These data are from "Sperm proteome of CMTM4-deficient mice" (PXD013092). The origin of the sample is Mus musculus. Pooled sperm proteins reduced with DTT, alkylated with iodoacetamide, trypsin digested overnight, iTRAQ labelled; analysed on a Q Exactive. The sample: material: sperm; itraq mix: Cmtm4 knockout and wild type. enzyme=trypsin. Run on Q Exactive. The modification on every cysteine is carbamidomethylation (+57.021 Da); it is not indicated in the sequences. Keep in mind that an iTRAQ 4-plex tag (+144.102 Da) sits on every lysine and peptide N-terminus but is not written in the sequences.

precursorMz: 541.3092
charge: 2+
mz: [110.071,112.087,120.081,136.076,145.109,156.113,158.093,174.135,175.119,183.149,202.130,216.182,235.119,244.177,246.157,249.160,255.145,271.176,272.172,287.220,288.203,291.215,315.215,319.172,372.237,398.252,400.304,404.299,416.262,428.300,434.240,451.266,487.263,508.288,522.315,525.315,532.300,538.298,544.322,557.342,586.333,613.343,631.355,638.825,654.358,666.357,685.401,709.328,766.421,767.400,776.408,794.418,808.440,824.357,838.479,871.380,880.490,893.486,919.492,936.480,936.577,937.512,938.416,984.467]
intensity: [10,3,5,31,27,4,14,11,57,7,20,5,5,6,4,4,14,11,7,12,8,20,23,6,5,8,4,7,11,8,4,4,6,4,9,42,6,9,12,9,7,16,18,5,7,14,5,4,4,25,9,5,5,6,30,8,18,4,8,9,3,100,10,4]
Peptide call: GLTQSYLR
Probability correct: 0.99
Could also be: none close
Stretches of unproven order: none
Explained peaks: 175.119 y1; 288.203 y2; 451.266 y3; 538.298 y4; 666.357 y5; 767.400 y6; 880.490 y7; 202.130 b1; 315.215 b2; 416.262 b3; 544.322 b4; 631.355 b5; 794.418 b6; 158.093 y1-NH3; 271.176 y2-NH3; 434.240 y3-NH3; 398.252 b3-H2O; 613.343 b5-H2O; 776.408 b6-H2O; 174.135 a1; 287.220 a2; 766.421 a6; 532.300 precursor-H2O²⁺; 112.087 imm(R-NH3); 136.076 imm(Y); 145.109 cleaved tag